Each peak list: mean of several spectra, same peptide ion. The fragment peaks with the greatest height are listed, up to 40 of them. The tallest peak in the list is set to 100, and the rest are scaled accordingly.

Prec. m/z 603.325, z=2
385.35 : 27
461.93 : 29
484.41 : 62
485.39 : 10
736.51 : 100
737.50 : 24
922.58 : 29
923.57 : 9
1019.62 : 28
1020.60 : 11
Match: VSPWHDVPLR
Certainty: 0.99
Lower-ranked matches: n/a
Formula: C56H84N16O14 | Calculated mass: 1204.6353 Da | Explained intensity: 100% | Cleavages seen: 5 of 9 | Order not fixed by the main ion series: V1-S2, H5-D6, P8-R10
What each peak is: 736.51 = y6 | 484.41 = y4 | 922.58 = y7 | 461.93 = y7 2+ | 1019.62 = y8 | 385.35 = y3 | 737.50 = y6 M+1 | 1020.60 = y8 M+1 | 485.39 = y4 M+1 | 923.57 = y7 M+1

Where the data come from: Taxonomy: Zea mays. MS2 fragmentation method: HCD. Expect fragment mass errors of up to 0.5 m/z.